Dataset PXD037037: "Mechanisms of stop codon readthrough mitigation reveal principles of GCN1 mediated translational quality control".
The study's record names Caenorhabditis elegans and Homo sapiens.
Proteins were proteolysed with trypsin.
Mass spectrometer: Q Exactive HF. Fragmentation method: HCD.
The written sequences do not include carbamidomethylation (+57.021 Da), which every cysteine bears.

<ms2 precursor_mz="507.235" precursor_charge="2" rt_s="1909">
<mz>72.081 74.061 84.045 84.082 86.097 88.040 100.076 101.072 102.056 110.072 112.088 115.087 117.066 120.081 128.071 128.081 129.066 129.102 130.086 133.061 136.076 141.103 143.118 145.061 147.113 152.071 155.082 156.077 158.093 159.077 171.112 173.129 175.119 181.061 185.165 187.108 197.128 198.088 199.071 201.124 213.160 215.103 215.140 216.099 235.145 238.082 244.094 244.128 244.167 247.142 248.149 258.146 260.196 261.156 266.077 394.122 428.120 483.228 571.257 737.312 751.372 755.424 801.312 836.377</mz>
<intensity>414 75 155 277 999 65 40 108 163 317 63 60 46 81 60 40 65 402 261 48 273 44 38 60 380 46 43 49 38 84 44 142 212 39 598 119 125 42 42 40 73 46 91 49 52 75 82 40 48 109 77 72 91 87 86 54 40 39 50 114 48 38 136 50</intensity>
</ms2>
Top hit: LVDDYM(ox)NK
Match confidence: very likely
Could also be: nothing close
Mods: oxidation on M6
Elemental formula: C43H68N10O16S
Calculated mass: 1012.4535 Da
Share of listed intensity explained: 56%
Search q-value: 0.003
Taxon: Caenorhabditis elegans
Precursor neutral mass: 1012.455 Da
Order not shown by the fragments: L1-V2, Y5-M6
Assignments: 72.08 [immonium V], 84.08 [immonium K-NH3], 86.10 [immonium L/I], 88.04 [immonium D], 129.10 [y1-H2O], 130.09 [y1-NH3], 136.08 [immonium Y], 147.11 [y1], 185.17 [a2], 187.11 [internal VD-CO], 213.16 [b2], 215.10 [internal VD], 244.13 [y2-NH3], 261.16 [y2], 571.26 [y4], 737.31 [y6-CH4SO], 801.31 [y6], 836.38 [y7-CH4SO]